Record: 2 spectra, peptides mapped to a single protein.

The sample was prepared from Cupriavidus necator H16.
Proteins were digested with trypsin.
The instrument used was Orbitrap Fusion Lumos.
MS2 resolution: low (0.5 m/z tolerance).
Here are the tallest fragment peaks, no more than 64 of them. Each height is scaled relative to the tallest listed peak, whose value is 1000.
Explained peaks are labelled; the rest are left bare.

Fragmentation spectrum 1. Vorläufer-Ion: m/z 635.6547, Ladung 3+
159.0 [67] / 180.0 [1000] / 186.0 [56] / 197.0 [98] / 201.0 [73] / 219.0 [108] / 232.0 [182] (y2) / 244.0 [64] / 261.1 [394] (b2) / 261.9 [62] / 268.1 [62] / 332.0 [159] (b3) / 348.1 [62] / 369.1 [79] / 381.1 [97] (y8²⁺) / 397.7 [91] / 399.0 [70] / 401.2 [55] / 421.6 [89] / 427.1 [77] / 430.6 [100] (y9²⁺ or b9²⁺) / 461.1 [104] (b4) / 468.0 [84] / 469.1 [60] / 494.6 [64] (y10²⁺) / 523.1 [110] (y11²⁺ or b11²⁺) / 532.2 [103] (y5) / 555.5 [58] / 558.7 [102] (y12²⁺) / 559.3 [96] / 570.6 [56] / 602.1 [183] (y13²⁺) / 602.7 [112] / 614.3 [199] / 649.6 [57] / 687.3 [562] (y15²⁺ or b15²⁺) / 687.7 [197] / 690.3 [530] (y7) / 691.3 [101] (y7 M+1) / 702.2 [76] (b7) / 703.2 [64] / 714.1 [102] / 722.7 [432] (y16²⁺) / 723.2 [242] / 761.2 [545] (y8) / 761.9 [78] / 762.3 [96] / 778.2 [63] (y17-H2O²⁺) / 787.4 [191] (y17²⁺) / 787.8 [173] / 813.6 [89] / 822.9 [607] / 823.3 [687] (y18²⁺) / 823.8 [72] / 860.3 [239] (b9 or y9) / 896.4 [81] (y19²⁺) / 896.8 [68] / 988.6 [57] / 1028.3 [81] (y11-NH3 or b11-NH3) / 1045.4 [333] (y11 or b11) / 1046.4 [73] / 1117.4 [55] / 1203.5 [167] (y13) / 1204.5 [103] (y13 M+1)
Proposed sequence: LM(ox)AEAGLSAGQVAGTGKDGR
Confidence: near certain

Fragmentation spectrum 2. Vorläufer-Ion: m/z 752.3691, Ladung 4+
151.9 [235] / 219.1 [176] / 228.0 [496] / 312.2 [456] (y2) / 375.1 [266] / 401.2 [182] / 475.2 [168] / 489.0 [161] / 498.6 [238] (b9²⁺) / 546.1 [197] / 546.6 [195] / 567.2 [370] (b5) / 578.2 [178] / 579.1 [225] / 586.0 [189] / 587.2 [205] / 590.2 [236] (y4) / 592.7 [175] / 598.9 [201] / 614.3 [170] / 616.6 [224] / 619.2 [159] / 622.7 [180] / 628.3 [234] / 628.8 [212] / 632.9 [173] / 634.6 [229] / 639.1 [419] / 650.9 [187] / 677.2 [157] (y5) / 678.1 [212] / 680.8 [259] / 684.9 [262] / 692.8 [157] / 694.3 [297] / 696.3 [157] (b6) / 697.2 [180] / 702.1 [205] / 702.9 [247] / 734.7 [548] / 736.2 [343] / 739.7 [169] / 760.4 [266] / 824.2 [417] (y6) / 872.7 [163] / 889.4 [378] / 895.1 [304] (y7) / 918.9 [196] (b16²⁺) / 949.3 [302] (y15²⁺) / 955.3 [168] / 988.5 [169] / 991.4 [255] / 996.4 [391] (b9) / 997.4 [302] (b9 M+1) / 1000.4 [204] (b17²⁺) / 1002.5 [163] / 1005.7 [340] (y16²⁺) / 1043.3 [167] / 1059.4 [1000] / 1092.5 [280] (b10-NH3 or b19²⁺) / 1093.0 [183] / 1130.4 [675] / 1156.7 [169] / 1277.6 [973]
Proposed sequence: DRPVVEDGQIVIRPM(ox)NYLAM(ox)SYDHR
Confidence: near certain

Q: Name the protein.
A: Dihydrolipoyllysine-residue succinyltransferase component of 2-oxoglutarate dehydrogenase complex (sucB, P52993).

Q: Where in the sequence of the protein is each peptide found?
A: LMAEAGLSAGQVAGTGKDGR (123-142), DRPVVEDGQIVIRPMNYLAMSYDHR (364-388).

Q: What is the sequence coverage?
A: 11% coverage, from 45 of 416 residues.